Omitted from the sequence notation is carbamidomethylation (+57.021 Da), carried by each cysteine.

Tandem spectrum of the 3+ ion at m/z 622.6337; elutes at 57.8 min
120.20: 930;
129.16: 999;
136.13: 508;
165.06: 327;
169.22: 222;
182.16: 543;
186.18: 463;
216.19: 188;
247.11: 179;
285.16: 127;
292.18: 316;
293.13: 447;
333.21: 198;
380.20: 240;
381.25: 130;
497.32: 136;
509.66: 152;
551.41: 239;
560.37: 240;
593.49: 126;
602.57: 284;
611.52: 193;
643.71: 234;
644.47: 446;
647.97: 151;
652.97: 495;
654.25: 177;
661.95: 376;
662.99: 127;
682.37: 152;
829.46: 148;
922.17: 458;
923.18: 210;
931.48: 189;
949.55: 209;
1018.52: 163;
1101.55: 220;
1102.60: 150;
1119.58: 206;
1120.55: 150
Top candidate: GKPVYHFFGTSTFSQY, fairly high, 90%
Chemical formula: C90H120N20O24
Calculated mass: 1864.8784 Da
Share of listed intensity explained: 42%
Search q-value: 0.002
Organism: Homo sapiens
Precursor neutral mass: 1864.879 Da
Marked peaks:
120.20  immonium F
136.13  immonium Y
169.22  b2-NH3
182.16  y1
186.18  b2
292.18  y2-H2O
293.13  y2-NH3
380.20  y3-NH3
602.57  b11-H2O 2+
611.52  b11 2+
661.95  b12 2+
682.37  b6
829.46  b7

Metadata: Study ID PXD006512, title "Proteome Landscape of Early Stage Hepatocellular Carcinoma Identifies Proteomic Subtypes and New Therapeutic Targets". The sample is from Homo sapiens. The digest was prepared with trypsin. The peptide ions were fragmented by HCD; the mass spectrometer was Orbitrap Fusion. Low-resolution MS/MS; allow 0.5 m/z on fragment masses.